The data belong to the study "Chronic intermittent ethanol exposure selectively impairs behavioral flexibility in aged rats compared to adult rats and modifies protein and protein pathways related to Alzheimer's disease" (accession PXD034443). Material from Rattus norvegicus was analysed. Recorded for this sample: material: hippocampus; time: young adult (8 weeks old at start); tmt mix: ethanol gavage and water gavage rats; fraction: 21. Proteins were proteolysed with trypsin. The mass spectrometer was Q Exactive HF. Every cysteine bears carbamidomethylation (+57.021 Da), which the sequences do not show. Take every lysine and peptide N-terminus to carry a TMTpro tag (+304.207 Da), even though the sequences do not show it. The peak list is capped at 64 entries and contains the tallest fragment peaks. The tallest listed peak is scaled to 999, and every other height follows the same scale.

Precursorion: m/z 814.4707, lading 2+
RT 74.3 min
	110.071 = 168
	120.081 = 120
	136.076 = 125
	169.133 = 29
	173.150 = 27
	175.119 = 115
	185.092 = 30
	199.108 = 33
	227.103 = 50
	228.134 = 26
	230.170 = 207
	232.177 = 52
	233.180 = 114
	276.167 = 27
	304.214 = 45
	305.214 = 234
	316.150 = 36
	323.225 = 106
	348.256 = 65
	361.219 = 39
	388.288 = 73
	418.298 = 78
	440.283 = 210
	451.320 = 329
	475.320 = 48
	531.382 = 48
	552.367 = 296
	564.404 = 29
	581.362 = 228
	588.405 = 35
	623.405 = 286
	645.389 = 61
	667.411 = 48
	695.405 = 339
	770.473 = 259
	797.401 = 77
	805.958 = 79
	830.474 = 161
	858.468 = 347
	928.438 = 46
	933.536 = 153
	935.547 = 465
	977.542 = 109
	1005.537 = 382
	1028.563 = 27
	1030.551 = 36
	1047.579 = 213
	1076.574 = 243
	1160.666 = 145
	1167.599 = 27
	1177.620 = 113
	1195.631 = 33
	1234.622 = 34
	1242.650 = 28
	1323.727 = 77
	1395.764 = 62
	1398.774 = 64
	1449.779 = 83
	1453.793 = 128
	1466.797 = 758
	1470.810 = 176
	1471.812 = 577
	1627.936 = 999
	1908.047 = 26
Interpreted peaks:
mz,ion
120.081,imm. F
136.076,imm. Y
228.134,LN internal
305.214,whole tag
440.283,a1
451.320,y1
552.367,y2
581.362,b2
623.405,y3
667.411,a3
695.405,b3
770.473,y4
805.958,precursor-NH3++
830.474,a4
858.468,b4
933.536,y5
977.542,a5
1005.537,b5
1030.551,y6-NH3
1047.579,y6
1076.574,b6
1160.666,y7
1177.620,b7
1627.936,precursor
Best match: YLNYFATK (prob. 0.99)
Modifications: only the fixed ones | Chemical formula: C66[13C]14H120N12[15N]4O19 | Mass error: +0.1 ppm | Explained intensity: 57% | Bonds covered: 7 of 7 | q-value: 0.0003